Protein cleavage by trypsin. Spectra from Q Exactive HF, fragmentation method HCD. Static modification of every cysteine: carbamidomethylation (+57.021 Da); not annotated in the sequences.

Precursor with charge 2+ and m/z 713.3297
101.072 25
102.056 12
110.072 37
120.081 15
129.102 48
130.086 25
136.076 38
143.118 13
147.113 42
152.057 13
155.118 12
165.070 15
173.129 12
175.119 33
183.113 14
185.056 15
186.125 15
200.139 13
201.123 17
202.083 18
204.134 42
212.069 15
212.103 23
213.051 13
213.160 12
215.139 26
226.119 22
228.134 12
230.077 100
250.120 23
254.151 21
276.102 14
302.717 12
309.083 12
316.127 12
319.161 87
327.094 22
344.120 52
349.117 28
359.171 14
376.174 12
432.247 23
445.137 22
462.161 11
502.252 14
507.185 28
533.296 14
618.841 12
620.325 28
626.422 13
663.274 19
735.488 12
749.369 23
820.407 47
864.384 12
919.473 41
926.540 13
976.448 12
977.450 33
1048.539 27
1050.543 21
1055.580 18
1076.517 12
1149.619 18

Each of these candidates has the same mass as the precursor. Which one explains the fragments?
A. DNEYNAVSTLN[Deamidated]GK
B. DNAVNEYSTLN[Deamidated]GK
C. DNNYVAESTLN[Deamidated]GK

C, peptide DNNYVAESTLN[Deamidated]GK.

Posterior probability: 0.99
Peak labels:
147.113 → y1
204.134 → y2
319.161 → y3
432.247 → y4
533.296 → y5
620.325 → y6
749.369 → y7
820.407 → y8
919.473 → y9
230.077 → b2
344.120 → b3
507.185 → b4
129.102 → y1-H2O
130.086 → y1-NH3
186.125 → y2-H2O
212.069 → b2-H2O
213.051 → b2-NH3
327.094 → b3-NH3
202.083 → a2
316.127 → a3
215.139 → internal TL
102.056 → imm E
136.076 → imm Y